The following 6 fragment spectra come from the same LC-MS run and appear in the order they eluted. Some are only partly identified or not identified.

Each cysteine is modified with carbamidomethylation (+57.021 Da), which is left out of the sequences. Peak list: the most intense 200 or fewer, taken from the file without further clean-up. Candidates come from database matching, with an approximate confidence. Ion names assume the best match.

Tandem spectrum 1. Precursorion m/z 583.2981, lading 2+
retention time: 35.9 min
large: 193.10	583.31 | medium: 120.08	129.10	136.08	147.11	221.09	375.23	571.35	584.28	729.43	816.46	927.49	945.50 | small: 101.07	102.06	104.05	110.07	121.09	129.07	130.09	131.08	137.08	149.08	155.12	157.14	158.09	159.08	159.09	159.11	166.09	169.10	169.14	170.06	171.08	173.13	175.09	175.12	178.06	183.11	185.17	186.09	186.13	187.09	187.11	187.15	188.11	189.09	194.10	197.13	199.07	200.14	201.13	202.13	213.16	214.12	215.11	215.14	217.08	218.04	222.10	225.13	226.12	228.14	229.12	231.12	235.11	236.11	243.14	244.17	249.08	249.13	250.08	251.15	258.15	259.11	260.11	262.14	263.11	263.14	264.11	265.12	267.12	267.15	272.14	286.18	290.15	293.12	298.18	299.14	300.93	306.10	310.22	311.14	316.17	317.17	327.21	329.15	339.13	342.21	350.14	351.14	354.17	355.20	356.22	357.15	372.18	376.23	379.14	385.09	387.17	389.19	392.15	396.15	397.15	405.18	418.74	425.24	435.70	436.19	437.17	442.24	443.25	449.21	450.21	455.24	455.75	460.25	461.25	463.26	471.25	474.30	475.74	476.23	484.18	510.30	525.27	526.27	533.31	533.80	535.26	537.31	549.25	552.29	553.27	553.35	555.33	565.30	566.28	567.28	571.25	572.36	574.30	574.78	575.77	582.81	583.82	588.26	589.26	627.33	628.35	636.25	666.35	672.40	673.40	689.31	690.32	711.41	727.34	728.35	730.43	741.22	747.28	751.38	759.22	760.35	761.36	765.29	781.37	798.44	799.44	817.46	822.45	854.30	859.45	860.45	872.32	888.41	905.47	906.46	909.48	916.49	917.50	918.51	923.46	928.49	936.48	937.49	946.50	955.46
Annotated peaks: 147.11 (y1 +K) | 262.14 (y2 +D) | 375.23 (y3 +L) | 474.30 (y4 +V) | 571.35 (y5 +P) | 286.18 (y5²⁺) | 672.40 (y6 +T) | 729.43 (y7 +G) | 816.46 (y8 +S) | 945.50 (y9 +E) | 221.09 (b2 +GY) | 350.14 (b3 +E) | 437.17 (b4 +S) | 129.10 (y1-H2O) | 130.09 (y1-NH3) | 711.41 (y7-H2O) | 798.44 (y8-H2O) | 927.49 (y9-H2O) | 193.10 (a2) | 574.78 (p-NH3²⁺) | 131.08 (int. GT-CO) | 159.08 (int. GT) | 169.14 (int. PV-CO) | 185.17 (int. VL-CO) | 189.09 (int. ES-CO) | 197.13 (int. PV) | 199.07 (int. ES-H2O) | 201.13 (int. LD-CO) | 213.16 (int. VL) | 217.08 (int. ES) | 229.12 (int. LD) | 265.12 (int. YE-CO) | 293.12 (int. YE) | 310.22 (int. PVL) | 355.20 (int. GTPV) | 425.24 (int. PVLD) | 102.06 (imm(E)) | 136.08 (imm(Y)) | 137.08 (imm(Y)+i) | 194.10 (a2+i) | 202.13 (int. LD-CO+i) | 222.10 (b2+i) | 351.14 (b3+i) | 376.23 (y3+i) | 572.36 (y5+i) | 673.40 (y6+i) | 730.43 (y7+i) | 799.44 (y8-H2O+i) | 817.46 (y8+i) | 928.49 (y9-H2O+i) | 946.50 (y9+i)
Putative IDs:
1. GYESGTPVLDK: confident, 99%
Modifications: none | Chemical formula: C51H80N12O19 | Mass error: +13.2 ppm | Source protein: CdaR family protein (RAK27_02350, A0AAW9K137) | Organism: Carnobacterium maltaromaticum

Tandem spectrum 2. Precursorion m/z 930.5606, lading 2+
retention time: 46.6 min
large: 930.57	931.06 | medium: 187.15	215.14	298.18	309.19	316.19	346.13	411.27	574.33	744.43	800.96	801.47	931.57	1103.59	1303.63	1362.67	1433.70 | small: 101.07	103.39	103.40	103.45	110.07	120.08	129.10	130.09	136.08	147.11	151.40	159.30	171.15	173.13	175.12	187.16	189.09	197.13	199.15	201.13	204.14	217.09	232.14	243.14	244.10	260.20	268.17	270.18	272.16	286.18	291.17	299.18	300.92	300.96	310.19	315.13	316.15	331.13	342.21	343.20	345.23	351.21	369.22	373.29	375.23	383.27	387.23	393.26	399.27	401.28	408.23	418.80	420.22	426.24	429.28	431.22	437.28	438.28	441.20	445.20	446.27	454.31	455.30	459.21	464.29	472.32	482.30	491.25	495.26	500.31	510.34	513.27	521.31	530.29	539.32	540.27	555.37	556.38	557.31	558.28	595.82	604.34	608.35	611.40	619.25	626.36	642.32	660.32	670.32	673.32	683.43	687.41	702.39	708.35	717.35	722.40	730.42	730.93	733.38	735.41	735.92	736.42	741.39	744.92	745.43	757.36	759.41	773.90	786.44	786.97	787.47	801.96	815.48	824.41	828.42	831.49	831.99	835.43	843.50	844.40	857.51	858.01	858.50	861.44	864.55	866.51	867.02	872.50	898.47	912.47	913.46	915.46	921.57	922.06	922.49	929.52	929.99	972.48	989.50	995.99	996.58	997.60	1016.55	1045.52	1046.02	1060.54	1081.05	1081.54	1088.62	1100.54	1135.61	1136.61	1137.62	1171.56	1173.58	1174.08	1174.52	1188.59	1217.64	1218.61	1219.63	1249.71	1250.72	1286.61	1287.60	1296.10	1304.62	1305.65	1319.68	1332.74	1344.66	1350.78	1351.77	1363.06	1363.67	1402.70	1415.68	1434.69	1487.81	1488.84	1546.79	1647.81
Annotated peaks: 147.11 (y1 +K) | 260.20 (y2 +L) | 373.29 (y3 +L) | 510.34 (y4 +H) | 611.40 (y5 +T) | 864.55 (y8 +PGV) | 831.49 (y15²⁺) | 199.15 (b2 +VV) | 786.44 (b7) | 996.58 (b9 +PL) | 1249.71 (b12 +PGV) | 1350.78 (b13 +T) | 744.43 (b14²⁺ +H) | 800.96 (b15²⁺ +L) | 857.51 (b16²⁺ +L) | 129.10 (y1-H2O) | 130.09 (y1-NH3) | 735.41 (b14-H2O²⁺) | 171.15 (a2) | 110.07 (imm(H)) | 735.92 (b14-H2O²⁺+i) | 736.42 (b14-H2O²⁺+2i) | 744.92 (b14²⁺+i) | 745.43 (b14²⁺+2i) | 801.47 (b15²⁺+i) | 801.96 (b15²⁺+2i) | 831.99 (y15²⁺+i) | 858.01 (b16²⁺+i) | 1250.72 (b12+i)
Putative IDs:
1. VVICTGRPLPGVTHLLK: fairly confident, 90%
Modifications: only the fixed ones | Chemical formula: C84H146N24O21S | Mass error: +13.5 ppm | Source protein: Sugar-phosphatase (yidA, A0AAW9JZ61) | Organism: Carnobacterium maltaromaticum
Likely co-fragmented peptide: TLTIAGSDSSGGAGIQADLK [z=2] - 215.14 (b2) | 316.19 (b3) | 375.23 (y3) | 429.28 (b4) | 446.27 (y4) | 500.31 (b5) | 574.33 (y5) | 687.41 (y6) | 815.48 (y8) | 872.50 (y9) | 929.52 (y10) | 1016.55 (y11) | 1103.59 (y12) | 1218.61 (y13) | 1305.65 (y14) | 1362.67 (y15) | 1433.70 (y16) | 1546.79 (y17)

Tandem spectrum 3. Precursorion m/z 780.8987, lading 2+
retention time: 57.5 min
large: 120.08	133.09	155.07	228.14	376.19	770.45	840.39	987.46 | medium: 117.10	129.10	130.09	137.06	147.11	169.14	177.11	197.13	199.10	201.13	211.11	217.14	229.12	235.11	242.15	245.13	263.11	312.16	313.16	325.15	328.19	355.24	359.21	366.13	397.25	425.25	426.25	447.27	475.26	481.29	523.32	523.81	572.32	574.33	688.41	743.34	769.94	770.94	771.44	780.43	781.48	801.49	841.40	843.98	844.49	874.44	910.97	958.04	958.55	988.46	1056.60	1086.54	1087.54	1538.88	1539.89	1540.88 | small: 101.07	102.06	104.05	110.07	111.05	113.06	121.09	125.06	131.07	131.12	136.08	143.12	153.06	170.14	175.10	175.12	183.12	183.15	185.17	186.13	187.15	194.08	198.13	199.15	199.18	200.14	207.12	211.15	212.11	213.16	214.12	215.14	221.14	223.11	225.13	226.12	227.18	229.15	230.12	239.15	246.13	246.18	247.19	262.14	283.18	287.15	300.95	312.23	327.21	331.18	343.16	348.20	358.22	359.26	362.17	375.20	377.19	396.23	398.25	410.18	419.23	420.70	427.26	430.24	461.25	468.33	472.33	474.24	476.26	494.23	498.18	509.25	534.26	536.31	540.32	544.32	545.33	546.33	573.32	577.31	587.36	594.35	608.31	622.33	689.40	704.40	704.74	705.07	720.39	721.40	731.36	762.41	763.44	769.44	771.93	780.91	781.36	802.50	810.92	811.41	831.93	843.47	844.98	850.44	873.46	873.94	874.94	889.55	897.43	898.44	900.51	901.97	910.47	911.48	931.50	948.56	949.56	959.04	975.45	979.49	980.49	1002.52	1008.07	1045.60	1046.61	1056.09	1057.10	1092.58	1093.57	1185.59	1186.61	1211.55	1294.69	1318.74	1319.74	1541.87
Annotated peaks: 175.12 (y1 +R) | 359.21 (y3 +PS) | 474.24 (y4 +D) | 743.34 (y7 +GPD) | 840.39 (y8 +P) | 420.70 (y8²⁺) | 987.46 (y9 +F) | 494.23 (y9²⁺) | 1086.54 (y10 +V) | 1185.59 (y11 +V) | 263.11 (b2 +FD) | 376.19 (b3 +I) | 475.26 (b4 +V) | 574.33 (b5 +V) | 721.40 (b6 +F) | 235.11 (a2) | 348.20 (a3) | 447.27 (a4) | 546.33 (a5) | 312.23 (int. IVV) | 328.19 (int. DIV) | 427.26 (int. DIVV) | 120.08 (imm(F)) | 121.09 (imm(F)+i) | 377.19 (b3+i) | 476.26 (b4+i) | 841.40 (y8+i) | 1087.54 (y10+i) | 1186.61 (y11+i)
Putative IDs:
1. FDIVVFPGPDDPSR: confident, 99%
Modifications: none | Chemical formula: C72H105N17O22 | Mass error: +13.3 ppm | Source protein: Signal peptidase I (lepB, A0AAW9JVG0) | Organism: Carnobacterium maltaromaticum

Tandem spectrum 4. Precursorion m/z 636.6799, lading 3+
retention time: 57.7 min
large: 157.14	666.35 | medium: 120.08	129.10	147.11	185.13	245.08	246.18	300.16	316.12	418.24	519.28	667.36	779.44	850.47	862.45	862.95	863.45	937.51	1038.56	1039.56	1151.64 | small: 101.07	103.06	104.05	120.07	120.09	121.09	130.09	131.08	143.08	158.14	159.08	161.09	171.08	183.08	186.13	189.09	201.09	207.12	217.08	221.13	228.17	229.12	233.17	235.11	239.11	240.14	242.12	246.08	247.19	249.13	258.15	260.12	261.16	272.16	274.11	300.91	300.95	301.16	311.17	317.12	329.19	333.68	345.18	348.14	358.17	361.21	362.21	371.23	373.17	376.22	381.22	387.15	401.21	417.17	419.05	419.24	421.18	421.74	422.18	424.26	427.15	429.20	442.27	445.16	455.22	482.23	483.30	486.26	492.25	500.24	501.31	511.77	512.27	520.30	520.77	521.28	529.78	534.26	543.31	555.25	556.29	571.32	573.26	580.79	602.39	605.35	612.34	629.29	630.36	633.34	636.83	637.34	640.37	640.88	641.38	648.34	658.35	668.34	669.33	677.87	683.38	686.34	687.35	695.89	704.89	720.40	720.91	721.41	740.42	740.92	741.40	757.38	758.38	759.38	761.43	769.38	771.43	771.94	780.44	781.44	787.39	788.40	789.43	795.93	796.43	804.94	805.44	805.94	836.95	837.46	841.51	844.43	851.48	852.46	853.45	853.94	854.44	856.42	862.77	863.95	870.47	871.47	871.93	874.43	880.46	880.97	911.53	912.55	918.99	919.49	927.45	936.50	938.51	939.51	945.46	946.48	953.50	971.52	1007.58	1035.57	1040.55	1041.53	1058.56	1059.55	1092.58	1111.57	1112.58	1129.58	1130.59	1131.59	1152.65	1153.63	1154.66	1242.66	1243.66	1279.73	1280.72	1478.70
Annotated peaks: 147.11 (y1 +K) | 246.18 (y2 +V) | 361.21 (y3 +D) | 418.24 (y4 +G) | 519.28 (y5 +T) | 666.35 (y6 +F) | 333.68 (y6²⁺) | 779.44 (y7 +L) | 850.47 (y8 +A) | 937.51 (y9 +S) | 1038.56 (y10 +T) | 1151.64 (y11 +I) | 1279.73 (y12 +K) | 640.37 (y12²⁺) | 704.89 (y13²⁺ +E) | 740.42 (y14²⁺ +A) | 804.94 (y15²⁺ +E) | 862.45 (y16²⁺ +D) | 918.99 (y17²⁺ +L) | 185.13 (b2 +AL) | 300.16 (b3 +D) | 429.20 (b4 +E) | 500.24 (b5 +A) | 629.29 (b6 +E) | 757.38 (b7 +K) | 870.47 (b8 +I) | 971.52 (b9 +T) | 486.26 (b9²⁺) | 1058.56 (b10 +S) | 529.78 (b10²⁺) | 1129.58 (b11 +A) | 129.10 (y1-H2O) | 130.09 (y1-NH3) | 228.17 (y2-H2O) | 401.21 (y4-NH3) | 648.34 (y6-H2O) | 761.43 (y7-H2O) | 381.22 (y7-H2O²⁺) | 695.89 (y13-H2O²⁺) | 795.93 (y15-H2O²⁺) | 853.45 (y16-H2O²⁺) | 482.23 (b5-H2O) | 852.46 (b8-H2O) | 953.50 (b9-H2O) | 1041.53 (b10-NH3) | 520.77 (b10-H2O²⁺) | 1111.57 (b11-H2O) | 556.29 (b11-H2O²⁺) | 157.14 (a2) | 272.16 (a3) | 131.08 (int. SA-CO) | 159.08 (int. SA) | 161.09 (int. TS-CO) | 171.08 (int. TS-H2O) | 183.08 (int. EA-H2O) | 189.09 (int. TS) | 201.09 (int. EA) | 217.08 (int. DE-CO) | 221.13 (int. FT-CO) | 229.12 (int. LD) | 233.17 (int. LF-CO) | 240.14 (int. EK-H2O) | 242.12 (int. TSA-H2O) | 245.08 (int. DE) | 249.13 (int. FT) | 258.15 (int. EK) | 260.12 (int. TSA) | 261.16 (int. LF) | 274.11 (int. TGD) | 311.17 (int. AEK-H2O) | 316.12 (int. DEA) | 329.19 (int. AEK) | 358.17 (int. LDE) | 362.21 (int. LFT) | 371.23 (int. EKI) | 373.17 (int. TGDV) | 419.24 (int. SALF) | 421.18 (int. FTGD) | 442.27 (int. AEKI) | 445.16 (int. DEAE) | 120.08 (imm(F)) | 121.09 (imm(F)+i) | 158.14 (a2+i) | 186.13 (b2+i) | 246.08 (int. DE+i) | 247.19 (y2+i) | 301.16 (b3+i) | 317.12 (int. DEA+i) | 422.18 (int. FTGD+i) | 640.88 (y12²⁺+i) | 641.38 (y12²⁺+2i) | 667.36 (y6+i) | 740.92 (y14²⁺+i) | 758.38 (b7+i) | 780.44 (y7+i) | 781.44 (y7+2i) | 796.43 (y15-H2O²⁺+i) | 805.44 (y15²⁺+i) | 805.94 (y15²⁺+2i) | 851.48 (y8+i) | 862.95 (y16²⁺+i) | 863.45 (y16²⁺+2i) | 863.95 (y16²⁺+3i) | 919.49 (y17²⁺+i) | 938.51 (y9+i) | 939.51 (y9+2i) | 1039.56 (y10+i) | 1112.58 (b11-H2O+i) | 1152.65 (y11+i) | 1280.72 (y12+i)
Putative IDs:
1. ALDEAEKITSALFTGDVK: confident, 99%
Modifications: none | Chemical formula: C84H138N20O30 | Mass error: +15.2 ppm | Source protein: Tyrosine--tRNA ligase (tyrS, A0AAW9JQI6) | Organism: Carnobacterium maltaromaticum

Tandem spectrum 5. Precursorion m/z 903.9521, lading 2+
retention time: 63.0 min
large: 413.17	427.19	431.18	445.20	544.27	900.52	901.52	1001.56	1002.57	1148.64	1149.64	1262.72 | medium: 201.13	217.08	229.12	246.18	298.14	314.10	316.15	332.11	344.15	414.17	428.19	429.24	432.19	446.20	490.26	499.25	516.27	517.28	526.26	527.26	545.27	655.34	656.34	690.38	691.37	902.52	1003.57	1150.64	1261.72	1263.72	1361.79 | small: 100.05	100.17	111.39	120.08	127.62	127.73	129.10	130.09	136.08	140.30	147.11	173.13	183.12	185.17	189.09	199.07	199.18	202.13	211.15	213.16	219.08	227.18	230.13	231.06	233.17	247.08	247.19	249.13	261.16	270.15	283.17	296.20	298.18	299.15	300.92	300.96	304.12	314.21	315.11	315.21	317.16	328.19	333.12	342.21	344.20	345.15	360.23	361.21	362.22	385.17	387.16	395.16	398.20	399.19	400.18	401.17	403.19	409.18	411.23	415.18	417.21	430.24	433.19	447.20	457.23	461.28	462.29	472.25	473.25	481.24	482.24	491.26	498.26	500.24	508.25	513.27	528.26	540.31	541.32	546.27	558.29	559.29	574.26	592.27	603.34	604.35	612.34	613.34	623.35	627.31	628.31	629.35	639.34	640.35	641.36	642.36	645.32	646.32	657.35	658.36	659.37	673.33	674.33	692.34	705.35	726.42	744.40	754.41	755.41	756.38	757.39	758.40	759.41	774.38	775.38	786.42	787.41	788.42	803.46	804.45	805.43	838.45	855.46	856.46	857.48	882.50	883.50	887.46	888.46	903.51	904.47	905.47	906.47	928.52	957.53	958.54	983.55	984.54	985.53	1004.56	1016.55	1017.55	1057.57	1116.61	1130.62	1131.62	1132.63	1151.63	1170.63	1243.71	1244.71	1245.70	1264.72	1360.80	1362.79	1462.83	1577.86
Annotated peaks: 147.11 (y1 +K) | 429.24 (y5) | 544.27 (y6 +D) | 657.35 (y7 +L) | 744.40 (y8 +S) | 857.48 (y9 +L) | 928.52 (y10 +A) | 1057.57 (y11 +E) | 1170.63 (y12 +L) | 247.08 (b2 +DM) | 129.10 (y1-H2O) | 130.09 (y1-NH3) | 526.26 (y6-H2O) | 639.34 (y7-H2O) | 219.08 (a2) | 120.08 (imm(F)) | 527.26 (y6-H2O+i) | 528.26 (y6-H2O+2i) | 545.27 (y6+i) | 546.27 (y6+2i) | 640.35 (y7-H2O+i) | 658.36 (y7+i)
Putative IDs:
1. DMFDQLEALSLDGPAGK: leaning, 65%

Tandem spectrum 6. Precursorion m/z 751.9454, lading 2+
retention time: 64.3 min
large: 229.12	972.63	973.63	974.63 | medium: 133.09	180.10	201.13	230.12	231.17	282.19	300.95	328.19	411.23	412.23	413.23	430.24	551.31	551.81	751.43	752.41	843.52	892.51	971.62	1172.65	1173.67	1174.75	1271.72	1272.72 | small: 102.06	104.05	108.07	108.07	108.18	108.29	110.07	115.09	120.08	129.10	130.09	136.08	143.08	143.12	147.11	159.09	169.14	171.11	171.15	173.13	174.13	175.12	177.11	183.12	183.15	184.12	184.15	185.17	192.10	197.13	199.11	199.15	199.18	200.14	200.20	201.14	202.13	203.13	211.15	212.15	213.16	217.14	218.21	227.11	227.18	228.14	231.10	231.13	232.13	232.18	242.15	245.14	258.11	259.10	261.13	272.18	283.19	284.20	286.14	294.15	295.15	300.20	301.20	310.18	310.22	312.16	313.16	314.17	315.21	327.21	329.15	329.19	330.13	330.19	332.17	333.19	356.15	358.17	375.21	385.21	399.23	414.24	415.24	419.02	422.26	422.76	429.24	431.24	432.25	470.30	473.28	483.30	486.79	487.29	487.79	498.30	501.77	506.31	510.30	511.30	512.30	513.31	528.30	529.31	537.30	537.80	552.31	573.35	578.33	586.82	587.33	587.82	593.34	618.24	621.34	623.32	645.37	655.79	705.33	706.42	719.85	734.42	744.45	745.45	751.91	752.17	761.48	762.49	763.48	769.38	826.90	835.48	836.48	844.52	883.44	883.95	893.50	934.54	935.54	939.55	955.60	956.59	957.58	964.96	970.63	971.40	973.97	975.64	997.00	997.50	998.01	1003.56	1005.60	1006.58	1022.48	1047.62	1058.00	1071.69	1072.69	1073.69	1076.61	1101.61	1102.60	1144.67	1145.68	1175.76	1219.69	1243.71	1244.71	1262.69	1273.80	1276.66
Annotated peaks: 147.11 (y1 +K) | 310.18 (y2 +Y) | 506.31 (y4 +PV) | 593.34 (y5 +S) | 706.42 (y6 +L) | 892.51 (y7 +W) | 1219.69 (y10 +DVI) | 171.11 (b2 +LG) | 284.20 (b3 +I) | 399.23 (b4 +D) | 498.30 (b5 +V) | 129.10 (y1-H2O) | 130.09 (y1-NH3) | 143.12 (a2) | 136.08 (imm(Y)) | 159.09 (imm(W)) | 893.50 (y7+i)
Putative IDs:
1. LGIDVIWLSPVYK: fairly confident, 90%
2. FRLVEVVEEAVIV at M+1: doubtful, 5%
Modifications: none | Chemical formula: C74H115N15O18 | Mass error: +14.5 ppm | Source protein: Alpha-glucosidase (RAK27_08005, A0AAW9K8J2) | Organism: Carnobacterium maltaromaticum

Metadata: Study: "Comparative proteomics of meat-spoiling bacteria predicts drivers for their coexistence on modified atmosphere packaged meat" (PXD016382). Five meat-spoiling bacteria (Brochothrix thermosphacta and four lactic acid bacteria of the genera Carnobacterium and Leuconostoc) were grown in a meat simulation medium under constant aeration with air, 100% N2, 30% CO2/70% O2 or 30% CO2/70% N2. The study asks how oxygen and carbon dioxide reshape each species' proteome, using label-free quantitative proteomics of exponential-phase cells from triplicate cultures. Sample details: material: bacterial cells; medium: meat simulation medium; time: exponential growth phase. Digestion enzyme: trypsin. Instrument used: Q Exactive HF-X. Fragmentation used: HCD.